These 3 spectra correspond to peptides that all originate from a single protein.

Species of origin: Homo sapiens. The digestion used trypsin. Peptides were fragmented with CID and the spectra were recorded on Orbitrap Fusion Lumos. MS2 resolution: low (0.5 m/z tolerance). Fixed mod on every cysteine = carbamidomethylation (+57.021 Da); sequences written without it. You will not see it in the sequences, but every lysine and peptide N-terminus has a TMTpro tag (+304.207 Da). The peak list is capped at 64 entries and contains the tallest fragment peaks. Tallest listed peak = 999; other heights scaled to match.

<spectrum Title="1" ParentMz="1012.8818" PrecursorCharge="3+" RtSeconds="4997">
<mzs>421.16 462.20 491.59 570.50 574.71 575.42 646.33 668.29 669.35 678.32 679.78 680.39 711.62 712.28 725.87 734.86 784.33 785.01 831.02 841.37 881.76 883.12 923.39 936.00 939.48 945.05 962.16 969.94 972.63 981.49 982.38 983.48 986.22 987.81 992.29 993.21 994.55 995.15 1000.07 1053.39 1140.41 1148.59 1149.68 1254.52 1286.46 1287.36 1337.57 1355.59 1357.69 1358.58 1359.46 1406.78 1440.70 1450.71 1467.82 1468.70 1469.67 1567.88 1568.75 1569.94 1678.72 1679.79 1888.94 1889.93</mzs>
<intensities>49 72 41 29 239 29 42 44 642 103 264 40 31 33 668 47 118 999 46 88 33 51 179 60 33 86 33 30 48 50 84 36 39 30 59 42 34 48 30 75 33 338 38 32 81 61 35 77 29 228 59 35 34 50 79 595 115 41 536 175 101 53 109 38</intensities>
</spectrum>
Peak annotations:
712.28,y3
923.39,y5
462.20,y5^2
1148.59,y7
574.71,y7^2
1358.58,y9
679.78,y9^2
1568.75,y11
785.01,y11^2
841.37,y12^2
668.29,b3
982.38,b6
1053.39,b7
1140.41,b8
1254.52,b9
1355.59,b10
678.32,b10^2
1468.70,b11
734.86,b11^2
1678.72,b13
1888.94,b15
945.05,b15^2
1337.57,b10-18
1450.71,b11-18
725.87,b11-18^2
831.02,b13-18^2
936.00,b15-18^2
1149.68,y7 13C
1359.46,y9 13C
1469.67,b11 13C
1569.94,y11 13C
1679.79,b13 13C
1889.93,b15 13C
Top candidate: SEFSQVASNTIPLPLPQPNTCK
Assignment confidence: very high, 99%

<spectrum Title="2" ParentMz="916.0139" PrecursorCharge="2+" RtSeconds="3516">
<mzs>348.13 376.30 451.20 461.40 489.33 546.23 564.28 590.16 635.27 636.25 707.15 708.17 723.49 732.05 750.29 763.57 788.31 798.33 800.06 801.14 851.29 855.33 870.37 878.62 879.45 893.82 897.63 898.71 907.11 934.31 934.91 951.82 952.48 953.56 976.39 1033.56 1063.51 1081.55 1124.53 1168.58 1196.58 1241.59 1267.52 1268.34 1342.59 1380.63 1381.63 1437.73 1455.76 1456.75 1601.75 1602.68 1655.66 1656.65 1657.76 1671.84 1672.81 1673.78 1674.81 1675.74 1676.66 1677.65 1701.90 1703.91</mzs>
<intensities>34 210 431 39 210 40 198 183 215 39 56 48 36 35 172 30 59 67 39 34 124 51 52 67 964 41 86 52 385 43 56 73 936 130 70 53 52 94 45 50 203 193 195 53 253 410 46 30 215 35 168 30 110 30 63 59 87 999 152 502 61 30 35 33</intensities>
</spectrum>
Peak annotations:
451.20,y1
564.28,y2
635.27,y3
798.33,y4
855.33,y5
952.48,y6
1081.55,y7
1241.59,y8
1342.59,y9
1455.76,y10
376.30,b1
489.33,b2
590.16,b3
750.29,b4
879.45,b5
976.39,b6
1033.56,b7
1196.58,b8
1267.52,b9
1380.63,b10
546.23,y2-18
1063.51,y7-18
1437.73,y10-18
348.13,a1
461.40,a2
851.29,a5
1168.58,a8
907.11,precursor-18^2
636.25,y3 13C
953.56,y6 13C
1268.34,b9 13C
1381.63,b10 13C
1456.75,y10 13C
Top candidate: ALTCEPGYALK
Assignment confidence: very high, 99%

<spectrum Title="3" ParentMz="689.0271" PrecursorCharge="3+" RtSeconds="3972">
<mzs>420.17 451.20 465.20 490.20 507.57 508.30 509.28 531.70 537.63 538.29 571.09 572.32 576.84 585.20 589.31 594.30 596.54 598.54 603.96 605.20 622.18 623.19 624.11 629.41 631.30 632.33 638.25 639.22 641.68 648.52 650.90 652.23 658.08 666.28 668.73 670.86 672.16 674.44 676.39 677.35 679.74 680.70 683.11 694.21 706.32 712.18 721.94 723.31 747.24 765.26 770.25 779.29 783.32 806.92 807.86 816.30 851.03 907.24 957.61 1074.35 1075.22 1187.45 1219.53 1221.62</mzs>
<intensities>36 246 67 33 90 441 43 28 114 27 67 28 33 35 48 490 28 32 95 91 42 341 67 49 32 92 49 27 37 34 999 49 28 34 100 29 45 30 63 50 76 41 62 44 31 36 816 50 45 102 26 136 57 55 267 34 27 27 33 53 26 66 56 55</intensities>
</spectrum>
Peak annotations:
451.20,y1
508.30,y2
623.19,y3
465.20,b1
712.18,b3
783.32,b4
1074.35,b7
537.63,b7^2
1187.45,b8
594.30,b8^2
650.90,b9^2
721.94,b11^2
779.29,b12^2
807.86,b13^2
490.20,y2-18
668.73,y11-17^2 or y11-18^2
765.26,y5 or b4-18
509.28,y2 13C
624.11,y3 13C
1075.22,b7 13C
Top candidate: CSCASGFLLAADGK
Assignment confidence: very high, 99%

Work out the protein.
Fibulin-2 (FBLN2, P98095).

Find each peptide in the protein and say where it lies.
SEFSQVASNTIPLPLPQPNTCK (663-684), ALTCEPGYALK (748-758), CSCASGFLLAADGK (926-939).

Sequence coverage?
That is 47 of 1184 residues, so 4%.